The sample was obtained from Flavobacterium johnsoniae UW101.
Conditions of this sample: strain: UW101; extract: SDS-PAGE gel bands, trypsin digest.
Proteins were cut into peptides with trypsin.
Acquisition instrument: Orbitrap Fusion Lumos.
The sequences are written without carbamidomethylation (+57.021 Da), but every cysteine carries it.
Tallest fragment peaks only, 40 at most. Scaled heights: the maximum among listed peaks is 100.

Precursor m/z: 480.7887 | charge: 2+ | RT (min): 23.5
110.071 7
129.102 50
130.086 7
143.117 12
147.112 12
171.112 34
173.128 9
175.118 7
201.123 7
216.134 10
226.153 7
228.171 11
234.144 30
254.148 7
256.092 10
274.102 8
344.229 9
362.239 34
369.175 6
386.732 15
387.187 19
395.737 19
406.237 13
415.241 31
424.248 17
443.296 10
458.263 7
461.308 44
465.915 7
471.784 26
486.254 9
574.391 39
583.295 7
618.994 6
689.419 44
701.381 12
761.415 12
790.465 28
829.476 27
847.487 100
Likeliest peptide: LGTDIVKSK (99%)
Monoisotopic mass: 959.5651 Da | Precursor mass error: -2.4 ppm | Explained intensity: 86% | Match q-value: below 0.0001 | Protein match: succinate dehydrogenase (Fjoh_0676, A5FM52) | Position in protein: 393-401 | Organism: Flavobacterium johnsoniae | Observed mass: 959.563 Da | Order not fixed by the main ion series: none
Ion assignments: 847.487 = y8; 129.102 = y1-H2O; 461.308 = y4; 689.419 = y6; 574.391 = y5; 362.239 = y3; 171.112 = b2; 415.241 = y8-H2O^2+; 234.144 = y2; 790.465 = y7; 829.476 = y8-H2O; 471.784 = precursor-H2O^2+; 395.737 = y7^2+; 387.187 = b4; 424.248 = y8^2+; 386.732 = y7-H2O^2+; 143.117 = a2; 147.112 = y1; 228.171 = int. VK; 216.134 = y2-H2O; 256.092 = int. GTD-H2O; 443.296 = y4-H2O; 344.229 = y3-H2O; 274.102 = int. GTD; 254.148 = b3-H2O; 130.086 = y1-NH3; 369.175 = b4-H2O